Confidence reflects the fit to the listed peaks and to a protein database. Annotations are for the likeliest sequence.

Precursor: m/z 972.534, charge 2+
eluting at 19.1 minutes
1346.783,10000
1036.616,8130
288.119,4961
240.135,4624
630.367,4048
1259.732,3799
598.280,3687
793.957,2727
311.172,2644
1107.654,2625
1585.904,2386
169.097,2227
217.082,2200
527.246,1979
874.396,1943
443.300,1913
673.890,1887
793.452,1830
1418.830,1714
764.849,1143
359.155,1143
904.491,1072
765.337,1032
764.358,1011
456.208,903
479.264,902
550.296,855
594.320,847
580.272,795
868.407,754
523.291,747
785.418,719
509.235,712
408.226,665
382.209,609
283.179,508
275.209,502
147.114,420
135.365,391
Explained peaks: 147.11 is y1, 169.10 is int AP, 217.08 is b2, 240.14 is int AAP, 275.21 is y2, 288.12 is b3, 311.17 is int AAPA, 359.16 is b4, 408.23 is int PAAPA, 443.30 is y4, 456.21 is b5, 479.26 is int PAAPAA, 509.24 is b6-H2O, 523.29 is int PPAEK, 527.25 is b6, 580.27 is b7-H2O, 598.28 is b7, 673.89 is y14++, 793.45 is y17++, 793.96 is y17++ isotope, 1036.62 is y10, 1107.65 is y11, 1346.78 is y14, 1585.90 is y17
Best hit: SEAAPAAPAAAPPAEKAPAKK
How sure: 99%
Alternative assignments: nothing close
Modifications: none
Chemical formula: C86H142N24O27
Bonds covered: 11 of 20
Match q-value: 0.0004
Protein: Histone H1.2 (H1-2, P15864)
Residues: 2-22
Measured neutral mass: 1943.053 Da

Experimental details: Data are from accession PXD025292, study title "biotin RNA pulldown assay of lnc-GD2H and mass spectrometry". organism=Mus musculus. Experimental condition: strain: C2C12; material: myoblast cell protein extract; treatment: biotinylated lnc-GD2H RNA pulldown; extract: streptavidin RNA pulldown, excised gel band. Proteins were digested with trypsin. Spectra were acquired on Q Exactive.